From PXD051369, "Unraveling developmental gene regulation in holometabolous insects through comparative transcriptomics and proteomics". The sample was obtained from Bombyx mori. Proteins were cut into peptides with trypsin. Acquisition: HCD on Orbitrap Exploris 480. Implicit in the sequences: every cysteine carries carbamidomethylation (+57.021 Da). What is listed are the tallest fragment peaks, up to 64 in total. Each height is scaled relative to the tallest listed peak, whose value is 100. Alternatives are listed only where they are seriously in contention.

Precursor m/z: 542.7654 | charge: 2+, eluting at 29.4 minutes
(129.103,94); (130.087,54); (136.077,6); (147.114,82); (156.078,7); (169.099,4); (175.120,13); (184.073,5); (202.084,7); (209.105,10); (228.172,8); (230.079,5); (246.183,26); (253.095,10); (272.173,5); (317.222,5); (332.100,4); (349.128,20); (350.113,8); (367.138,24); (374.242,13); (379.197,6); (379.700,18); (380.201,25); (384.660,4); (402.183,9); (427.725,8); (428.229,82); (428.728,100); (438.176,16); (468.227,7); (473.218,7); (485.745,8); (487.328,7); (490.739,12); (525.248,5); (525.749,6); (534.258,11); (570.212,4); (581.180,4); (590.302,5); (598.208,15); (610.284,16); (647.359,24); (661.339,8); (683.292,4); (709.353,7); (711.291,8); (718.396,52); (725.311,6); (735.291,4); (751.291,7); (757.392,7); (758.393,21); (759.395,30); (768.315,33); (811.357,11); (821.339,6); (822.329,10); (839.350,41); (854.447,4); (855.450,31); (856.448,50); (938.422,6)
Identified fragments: 147.11 [y1+ +K]; 246.18 [y2+ +V]; 317.22 [y3+ +A]; 374.24 [y4+ +G]; 487.33 [y5+ +L]; 647.36 [y6+ +C]; 718.40 [y7+ +A]; 855.45 [y8+ +H]; 428.23 [y8++]; 485.75 [y9++ +D]; 230.08 [b2+ +ND]; 367.14 [b3+ +H]; 438.18 [b4+ +A]; 598.21 [b5+ +C]; 711.29 [b6+ +L]; 768.32 [b7+ +G]; 384.66 [b7++]; 839.35 [b8+ +A]; 938.42 [b9+ +V]; 129.10 [y1-H2O+]; 130.09 [y1-NH3+]; 228.17 [y2-H2O+]; 349.13 [b3-H2O+]; 350.11 [b3-NH3+]; 581.18 [b5-NH3+]; 751.29 [b7-NH3+]; 821.34 [b8-H2O+]; 822.33 [b8-NH3+]; 202.08 [a2+]; 570.21 [a5+]; 811.36 [a8+]; 534.26 [precursor-NH3++]; 209.11 [int. HA]; 253.10 [int. DH]; 402.18 [int. ACLG]
Best match: NDHACLGAVK
Estimated probability: 0.99
Chemical formula: C44H73N15O15S
Calculated mass: 1083.5131 Da
Matched intensity: 65%
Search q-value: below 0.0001